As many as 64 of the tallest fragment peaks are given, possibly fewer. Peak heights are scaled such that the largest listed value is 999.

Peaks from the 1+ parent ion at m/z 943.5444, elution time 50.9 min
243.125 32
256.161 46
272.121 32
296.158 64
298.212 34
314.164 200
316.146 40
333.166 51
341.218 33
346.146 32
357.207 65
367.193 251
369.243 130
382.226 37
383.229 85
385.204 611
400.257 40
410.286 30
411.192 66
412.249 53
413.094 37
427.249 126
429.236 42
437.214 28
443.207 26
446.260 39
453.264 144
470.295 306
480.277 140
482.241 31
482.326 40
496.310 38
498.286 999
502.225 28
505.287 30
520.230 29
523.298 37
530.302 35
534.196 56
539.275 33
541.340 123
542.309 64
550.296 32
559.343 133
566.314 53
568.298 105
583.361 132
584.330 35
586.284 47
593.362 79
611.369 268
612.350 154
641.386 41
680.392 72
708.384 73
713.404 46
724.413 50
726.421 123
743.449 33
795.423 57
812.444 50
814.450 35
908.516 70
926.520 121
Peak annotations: internal AIA at 256.161, internal IAL at 298.212, b3+ at 314.164, y3+ at 333.166, internal LIN at 341.218, a4+ at 357.207, b4-H2O+ at 367.193, internal AIAL at 369.243, b4+ at 385.204, internal ALIN at 412.249, y4-NH3+ at 429.236, y4+ at 446.260, a5+ at 470.295, b5-H2O+ at 480.277, b5+ at 498.286, y5-H2O+ at 541.340, y5-NH3+ at 542.309, y5+ at 559.343, b6-H2O+ at 593.362, b6+ at 611.369, y6-H2O+ at 612.350, b7-NH3+ at 708.384, y7-NH3+ at 726.421, y7+ at 743.449, b8-NH3+ at 795.423, b8+ at 812.444, p-NH3+ at 926.520
Matches:
  EAIALINSL (confidence 0.99)
Modified residues: none
Monoisotopic mass: 942.5386 Da
Mass error: -1.6 ppm
Share of listed intensity explained: 69%
Backbone bonds with an ion: 6 of 8
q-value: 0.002
Protein: Glucose-induced degradation protein 8 homolog (GID8, Q9NWU2)
Location: 81-89
Organism: Homo sapiens
Residues the ladder does not order: E1-A2, N7-S8

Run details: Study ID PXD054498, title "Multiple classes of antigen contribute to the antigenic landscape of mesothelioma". The biological source of the sample is Homo sapiens. No digest: the peptides were measured without adding a protease. The instrument in this experiment was Bruker Daltonics timsTOF series.